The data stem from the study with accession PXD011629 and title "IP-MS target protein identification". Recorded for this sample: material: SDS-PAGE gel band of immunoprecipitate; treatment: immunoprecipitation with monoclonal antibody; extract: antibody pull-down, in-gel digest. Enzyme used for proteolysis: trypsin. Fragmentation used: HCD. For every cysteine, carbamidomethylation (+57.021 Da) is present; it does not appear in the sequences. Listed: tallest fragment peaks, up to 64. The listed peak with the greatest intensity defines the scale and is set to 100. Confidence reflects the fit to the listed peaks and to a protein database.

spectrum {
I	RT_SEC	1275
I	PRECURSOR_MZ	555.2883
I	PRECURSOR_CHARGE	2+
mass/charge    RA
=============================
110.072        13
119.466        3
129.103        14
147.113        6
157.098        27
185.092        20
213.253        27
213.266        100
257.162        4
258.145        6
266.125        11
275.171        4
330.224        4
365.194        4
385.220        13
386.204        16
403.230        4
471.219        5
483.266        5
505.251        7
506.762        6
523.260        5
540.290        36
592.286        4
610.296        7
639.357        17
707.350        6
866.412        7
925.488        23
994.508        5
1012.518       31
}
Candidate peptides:
* PSGTQVHQQK: high
Mods: none
Calculated mass: 1108.5625 Da
Precursor error: -0.4 ppm
Source protein: T-cell surface antigen CD2 (CD2, P06729)
Location: 315-324
Precursor neutral mass: 1108.562 Da
Cleavage: one end was not made by the enzyme
Residues the ladder does not order: G3-Q5
Matched peaks: 147.113 y1 | 275.171 y2 | 403.230 y3 | 540.290 y4 | 639.357 y5 | 925.488 y8 | 1012.518 y9 | 506.762 y9^2 | 185.092 b2 | 471.219 b5 | 707.350 b7 | 129.103 y1-H2O | 257.162 y2-H2O | 258.145 y2-NH3 | 385.220 y3-H2O | 386.204 y3-NH3 | 523.260 y4-NH3 | 994.508 y9-H2O | 157.098 a2 | 266.125 internal-HQ | 365.194 internal-QVH | 110.072 Imm-H